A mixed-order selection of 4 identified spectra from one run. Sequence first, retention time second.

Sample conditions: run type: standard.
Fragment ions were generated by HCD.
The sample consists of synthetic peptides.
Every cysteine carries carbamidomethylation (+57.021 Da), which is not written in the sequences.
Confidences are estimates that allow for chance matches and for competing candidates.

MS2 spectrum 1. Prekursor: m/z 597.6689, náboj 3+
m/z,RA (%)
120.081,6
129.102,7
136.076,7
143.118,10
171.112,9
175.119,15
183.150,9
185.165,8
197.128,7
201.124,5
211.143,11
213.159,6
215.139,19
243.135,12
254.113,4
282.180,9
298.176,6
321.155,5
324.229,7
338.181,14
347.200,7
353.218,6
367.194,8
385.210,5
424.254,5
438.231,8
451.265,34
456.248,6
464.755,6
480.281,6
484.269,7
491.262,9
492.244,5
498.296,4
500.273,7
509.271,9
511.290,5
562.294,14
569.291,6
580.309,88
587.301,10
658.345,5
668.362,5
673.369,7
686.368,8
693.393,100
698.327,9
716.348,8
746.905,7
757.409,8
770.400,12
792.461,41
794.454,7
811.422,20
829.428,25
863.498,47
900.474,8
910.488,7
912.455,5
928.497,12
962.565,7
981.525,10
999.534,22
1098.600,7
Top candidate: EISKEELVAVLELYR
ID confidence: 99%
Matched peaks:
136.076	imm Y
143.118	int VA-CO
171.112	int VA
175.119	y1
185.165	int LV-CO
201.124	int IS
213.159	int LV
215.139	a2
243.135	b2
321.155	y2-NH3
338.181	y2
347.200	y5++
451.265	y3
464.755	b8++
491.262	b9-H2O++
500.273	b9++
562.294	y4-H2O
569.291	b5-H2O
580.309	y4
587.301	b5
693.393	y5
716.348	b6
792.461	y6
811.422	b7-H2O
829.428	b7
863.498	y7
910.488	b8-H2O
928.497	b8
962.565	y8
981.525	b9-H2O
999.534	b9
1098.600	b10
Retention time: 50.5 min

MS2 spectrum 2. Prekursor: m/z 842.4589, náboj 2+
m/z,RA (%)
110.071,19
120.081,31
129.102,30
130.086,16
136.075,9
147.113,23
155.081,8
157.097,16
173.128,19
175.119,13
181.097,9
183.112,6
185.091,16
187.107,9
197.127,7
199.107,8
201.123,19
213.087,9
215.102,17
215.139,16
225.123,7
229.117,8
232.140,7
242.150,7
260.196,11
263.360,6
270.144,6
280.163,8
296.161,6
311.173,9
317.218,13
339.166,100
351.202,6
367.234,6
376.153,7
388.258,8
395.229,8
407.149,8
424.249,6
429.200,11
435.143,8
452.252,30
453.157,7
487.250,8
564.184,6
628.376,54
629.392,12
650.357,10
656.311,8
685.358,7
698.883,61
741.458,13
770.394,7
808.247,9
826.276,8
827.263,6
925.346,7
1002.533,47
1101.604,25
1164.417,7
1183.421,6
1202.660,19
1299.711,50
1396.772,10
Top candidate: TVSPPTVCTIPTVVGR
ID confidence: 99%
Matched peaks:
173.128	a2
175.119	y1
183.112	b2-H2O
201.123	b2
232.140	y2
270.144	b3-H2O
296.161	int PPT
395.229	int PPTV
628.376	y6
650.357	y12++
698.883	y13++
741.458	y7
1002.533	y9
1101.604	y10
1202.660	y11
1299.711	y12
1396.772	y13
Retention time: 40.2 min

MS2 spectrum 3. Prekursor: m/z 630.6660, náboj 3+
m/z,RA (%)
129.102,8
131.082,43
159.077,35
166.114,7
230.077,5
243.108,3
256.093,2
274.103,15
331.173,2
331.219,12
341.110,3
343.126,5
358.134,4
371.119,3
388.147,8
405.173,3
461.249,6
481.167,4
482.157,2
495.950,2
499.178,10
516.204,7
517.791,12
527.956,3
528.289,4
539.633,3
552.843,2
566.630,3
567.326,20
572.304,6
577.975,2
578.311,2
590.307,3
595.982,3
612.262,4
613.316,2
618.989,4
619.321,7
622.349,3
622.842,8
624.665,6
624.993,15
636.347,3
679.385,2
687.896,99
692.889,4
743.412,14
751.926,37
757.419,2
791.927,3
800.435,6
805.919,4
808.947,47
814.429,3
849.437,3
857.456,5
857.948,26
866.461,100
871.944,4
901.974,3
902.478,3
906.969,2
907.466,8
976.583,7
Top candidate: SADNQLQVIFITNDRR
ID confidence: 99%
Matched peaks:
131.082	a2
159.077	b2
166.114	y2++
230.077	int DN
243.108	int NQ
256.093	b3-H2O
274.103	b3
331.173	y5++
331.219	y2
358.134	int DNQ
371.119	b4-NH3
388.147	b4
461.249	y7++
499.178	b5-NH3
516.204	b5
517.791	y8++
539.633	y13+++
567.326	y9++
577.975	y14+++
578.311	y14+++ iso1
612.262	b6-NH3
622.349	y10-H2O++
622.842	y10-NH3++
624.665	precursor-H2O+++
624.993	precursor-NH3+++
679.385	y11-NH3++
687.896	y11++
743.412	y12-NH3++
751.926	y12++
800.435	y13-NH3++
808.947	y13++
849.437	b15-H2O++
857.456	y14-H2O++
857.948	y14-NH3++
866.461	y14++
901.974	y15++
902.478	y15++ iso1
Retention time: 40.9 min

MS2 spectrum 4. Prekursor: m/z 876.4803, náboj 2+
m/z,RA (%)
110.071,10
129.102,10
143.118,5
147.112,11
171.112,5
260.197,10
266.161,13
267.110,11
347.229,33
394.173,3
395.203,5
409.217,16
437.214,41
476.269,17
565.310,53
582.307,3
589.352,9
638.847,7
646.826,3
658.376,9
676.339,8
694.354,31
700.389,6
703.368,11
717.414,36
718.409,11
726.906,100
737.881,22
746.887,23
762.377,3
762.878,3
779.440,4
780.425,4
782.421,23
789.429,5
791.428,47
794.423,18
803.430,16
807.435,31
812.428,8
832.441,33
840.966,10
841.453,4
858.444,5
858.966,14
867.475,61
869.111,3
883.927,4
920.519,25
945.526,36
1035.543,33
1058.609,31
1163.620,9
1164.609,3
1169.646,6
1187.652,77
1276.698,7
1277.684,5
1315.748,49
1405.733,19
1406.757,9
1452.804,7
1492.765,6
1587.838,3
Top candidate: AVEHKEILDQLESLK
ID confidence: 99%
Matched peaks:
110.071	imm H
129.102	y1-H2O
143.118	a2
147.112	y1
171.112	b2
260.197	y2
266.161	int HK
267.110	int EH
347.229	y3
395.203	int EHK
409.217	a4
437.214	b4
476.269	y4
565.310	b5
582.307	b10++
589.352	y5
638.847	b11++
658.376	y11++
676.339	b6-H2O
694.354	b6
700.389	y6-NH3
703.368	b12++
717.414	y6
726.906	y12++
737.881	b13-H2O++
746.887	b13++
779.440	a7
782.421	y13-H2O++
789.429	b7-H2O
791.428	y13++
794.423	b14-H2O++
803.430	b14++
807.435	b7
832.441	y7
840.966	y14++
867.475	precursor-H2O++
920.519	b8
945.526	y8
1035.543	b9
1058.609	y9
1169.646	y10-H2O
1187.652	y10
1276.698	b11
1315.748	y11
1405.733	b12
1452.804	y12
1492.765	b13
1587.838	b14-H2O
Retention time: 37.4 min